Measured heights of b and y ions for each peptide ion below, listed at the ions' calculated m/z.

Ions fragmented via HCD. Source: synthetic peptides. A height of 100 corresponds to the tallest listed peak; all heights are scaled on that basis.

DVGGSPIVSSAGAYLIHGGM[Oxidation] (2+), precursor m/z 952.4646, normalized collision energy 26
166.053 <3> (y1), 215.103 <8> (b2), 272.124 <4> (b3), 280.096 <3> (y3),
329.146 <8> (b4), 416.178 <33> (b5), 417.155 <28> (y4), 513.230 <5> (b6),
530.239 <11> (y5), 626.314 <27> (b7), 639.811 <1> (y13(2+)), 643.323 <13> (y6),
725.383 <31> (b8), 744.879 <100> (y15(2+)), 788.395 <8> (y16(2+)), 806.387 <20> (y7),
812.415 <9> (b9), 816.906 <3> (y17(2+)), 845.417 <13> (y18(2+)), 869.942 <1> (b19(2+)),
877.424 <9> (y8), 894.951 <1> (y19(2+)), 899.447 <3> (b10), 934.445 <48> (y9),
970.484 <4> (b11), 1005.482 <20> (y10), 1027.505 <3> (b12), 1092.514 <29> (y11),
1098.543 <4> (b13), 1179.546 <76> (y12), 1261.606 <3> (b14), 1278.615 <35> (y13),
1391.699 <4> (y14), 1488.752 <16> (y15)

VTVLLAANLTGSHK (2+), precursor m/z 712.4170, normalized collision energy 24
147.113 <5> (y1), 201.123 <10> (b2), 284.172 <5> (y2), 300.192 <19> (b3),
371.204 <5> (y3), 413.276 <32> (b4), 428.225 <13> (y4), 506.283 <6> (y10(2+)),
526.360 <17> (b5), 529.273 <13> (y5), 562.825 <27> (y11(2+)), 597.397 <12> (b6),
612.359 <36> (y12(2+)), 642.357 <8> (y6), 662.883 <12> (y13(2+)), 668.434 <6> (b7),
756.400 <26> (y7), 782.477 <3> (b8), 827.437 <58> (y8), 895.561 <5> (b9),
898.474 <100> (y9), 996.609 <3> (b10), 1011.558 <61> (y10), 1124.642 <27> (y11),
1223.711 <9> (y12), 1277.721 <4> (b13)

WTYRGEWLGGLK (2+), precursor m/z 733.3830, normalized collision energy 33
147.113 <98> (y1), 260.197 <34> (y2), 288.134 <10> (b2), 317.218 <30> (y3),
374.240 <79> (y4), 487.324 <20> (y5), 490.225 <6> (b7(2+)), 546.767 <2> (b8(2+)),
575.277 <6> (b9(2+)), 589.819 <12> (y10(2+)), 603.788 <9> (b10(2+)), 607.299 <14> (b4),
640.343 <14> (y11(2+)), 660.330 <4> (b11(2+)), 664.320 <4> (b5), 673.403 <15> (y6),
793.363 <40> (b6), 802.446 <2> (y7), 859.467 <17> (y8), 979.442 <40> (b7),
1015.568 <4> (y9), 1092.526 <38> (b8), 1149.548 <27> (b9), 1206.569 <100> (b10),
1279.679 <10> (y11), 1319.653 <42> (b11)

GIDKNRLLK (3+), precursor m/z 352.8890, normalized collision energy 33
147.113 <80> (y1), 171.113 <21> (b2), 260.197 <22> (y2), 286.140 <2> (b3),
322.216 <11> (y5(2+)), 342.693 <27> (b6(2+)), 373.281 <6> (y3), 386.264 <50> (y6(2+)),
399.235 <14> (b7(2+)), 443.777 <77> (y7(2+)), 529.382 <14> (y4), 643.425 <100> (y5),
684.379 <3> (b6), 771.520 <4> (y6), 797.463 <1> (b7), 886.547 <2> (y7)

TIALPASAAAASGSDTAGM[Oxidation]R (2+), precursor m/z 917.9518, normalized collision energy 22
175.119 <2> (y1), 215.139 <8> (b2), 286.176 <48> (b3), 379.176 <5> (y3),
399.260 <31> (b4), 450.213 <2> (y4), 496.313 <2> (b5), 551.261 <4> (y5),
567.350 <3> (b6), 654.382 <4> (b7), 666.288 <3> (y6), 718.825 <100> (y16(2+)),
725.419 <7> (b8), 753.320 <4> (y7), 775.367 <27> (y17(2+)), 796.456 <7> (b9),
810.341 <21> (y8), 810.886 <11> (y18(2+)), 867.493 <8> (b10), 897.373 <30> (y9),
938.531 <9> (b11), 968.410 <24> (y10), 1025.563 <6> (b12), 1039.447 <20> (y11),
1082.584 <1> (b13), 1110.484 <22> (y12), 1169.616 <1> (b14), 1181.521 <11> (y13),
1268.554 <9> (y14), 1284.643 <2> (b15), 1339.591 <4> (y15), 1385.691 <1> (b16),
1436.643 <90> (y16), 1456.728 <2> (b17), 1549.728 <2> (y17), 1620.765 <2> (y18)

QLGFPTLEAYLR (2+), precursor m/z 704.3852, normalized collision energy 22
175.119 <3> (y1), 242.150 <21> (b2), 288.203 <2> (y2), 299.171 <10> (b3),
446.240 <32> (b4), 451.266 <3> (y3), 481.769 <42> (y8(2+)), 522.303 <6> (y4),
555.303 <3> (y9(2+)), 651.346 <8> (y5), 764.430 <5> (y6), 865.478 <3> (y7),
962.531 <100> (y8), 1109.599 <5> (y9), 1166.620 <24> (y10)

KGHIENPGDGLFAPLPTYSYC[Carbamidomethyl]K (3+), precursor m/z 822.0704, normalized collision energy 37
147.113 <9> (y1), 186.124 <3> (b2), 307.143 <32> (y2), 323.183 <6> (b3),
417.217 <7> (b8(2+)), 436.267 <10> (b4), 459.705 <15> (y7(2+)), 470.207 <20> (y3),
474.730 <5> (b9(2+)), 503.241 <40> (b10(2+)), 516.247 <2> (y8(2+)), 557.239 <31> (y4),
559.783 <12> (b11(2+)), 565.309 <11> (b5), 633.317 <5> (b12(2+)), 679.352 <29> (b6),
720.302 <24> (y5), 776.405 <3> (b7), 816.392 <3> (y14(2+)), 821.350 <14> (y6),
822.431 <17> (b16(2+)), 833.426 <4> (b8), 918.403 <100> (y7), 948.453 <8> (b9),
1005.475 <46> (b10), 1031.487 <9> (y8), 1118.559 <36> (b11), 1128.539 <37> (y9),
1199.577 <8> (y10), 1265.627 <5> (b12), 1336.664 <8> (b13), 1346.645 <3> (y11)

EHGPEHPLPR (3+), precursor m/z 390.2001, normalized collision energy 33
175.119 <10> (y1), 241.658 <24> (y4(2+)), 267.109 <22> (b2), 272.172 <44> (y2),
310.187 <10> (y5(2+)), 324.130 <3> (b3), 344.146 <1> (b6(2+)), 385.256 <15> (y3),
421.183 <13> (b4), 423.235 <3> (y7(2+)), 451.746 <14> (y8(2+)), 482.309 <100> (y4),
550.226 <6> (b5), 619.367 <7> (y5), 687.284 <2> (b6), 748.410 <3> (y6)

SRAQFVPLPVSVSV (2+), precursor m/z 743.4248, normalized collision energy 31
118.086 <3> (y1), 205.118 <27> (y2), 393.716 <19> (b7(2+)), 450.259 <9> (b8(2+)),
498.785 <20> (b9(2+)), 548.319 <4> (b10(2+)), 587.340 <19> (y6), 590.305 <9> (b5),
591.835 <6> (b11(2+)), 689.373 <43> (b6), 786.426 <4> (b7), 797.477 <8> (y8),
899.510 <100> (b8), 1095.631 <21> (b10), 1182.663 <14> (b11), 1281.731 <12> (b12)

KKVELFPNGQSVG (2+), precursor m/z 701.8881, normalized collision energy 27
175.108 <13> (y2), 257.197 <8> (b2), 262.140 <11> (y3), 356.266 <10> (b3),
390.198 <3> (y4), 447.220 <4> (y5), 485.308 <10> (b4), 507.293 <6> (b9(2+)),
561.263 <3> (y6), 571.322 <27> (b10(2+)), 598.392 <39> (b5), 614.838 <75> (b11(2+)),
658.315 <83> (y7), 664.372 <72> (b12(2+)), 745.461 <100> (b6), 805.384 <30> (y8),
842.513 <6> (b7), 918.468 <3> (y9), 956.556 <12> (b8), 1013.578 <7> (b9),
1141.636 <27> (b10), 1228.668 <13> (b11), 1274.674 <3> (y12)

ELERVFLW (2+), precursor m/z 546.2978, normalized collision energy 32
205.097 <100> (y1), 243.134 <3> (b2), 318.181 <30> (y2), 528.278 <18> (b4),
627.346 <23> (b5), 720.419 <7> (y5), 774.414 <76> (b6), 849.462 <39> (y6),
887.499 <87> (b7), 962.546 <5> (y7)

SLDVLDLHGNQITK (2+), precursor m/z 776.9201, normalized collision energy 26
147.113 <19> (y1), 201.123 <17> (b2), 248.160 <53> (y2), 316.150 <85> (b3),
361.245 <13> (y3), 399.217 <3> (y7(2+)), 415.219 <55> (b4), 455.759 <5> (y8(2+)),
489.303 <6> (y4), 513.272 <9> (y9(2+)), 528.303 <19> (b5), 532.772 <1> (b10(2+)),
569.814 <30> (y10(2+)), 596.801 <11> (b11(2+)), 603.346 <10> (y5), 619.349 <71> (y11(2+)),
643.330 <34> (b6), 653.344 <3> (b12(2+)), 660.367 <83> (y6), 676.862 <80> (y12(2+)),
703.867 <9> (b13(2+)), 733.404 <6> (y13(2+)), 756.414 <20> (b7), 797.426 <100> (y7),
893.473 <40> (b8), 910.510 <53> (y8), 950.494 <8> (b9), 1025.537 <80> (y9),
1064.537 <6> (b10), 1138.621 <59> (y10), 1192.596 <19> (b11), 1237.690 <8> (y11),
1305.680 <35> (b12), 1352.717 <18> (y12), 1406.727 <15> (b13)

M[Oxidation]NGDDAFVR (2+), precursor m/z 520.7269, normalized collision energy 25
175.119 <43> (y1), 262.086 <60> (b2), 274.187 <38> (y2), 319.107 <10> (b3),
421.256 <64> (y3), 434.134 <10> (b4), 492.293 <60> (y4), 549.161 <7> (b5),
607.320 <45> (y5), 722.347 <29> (y6), 779.368 <100> (y7), 893.411 <29> (y8)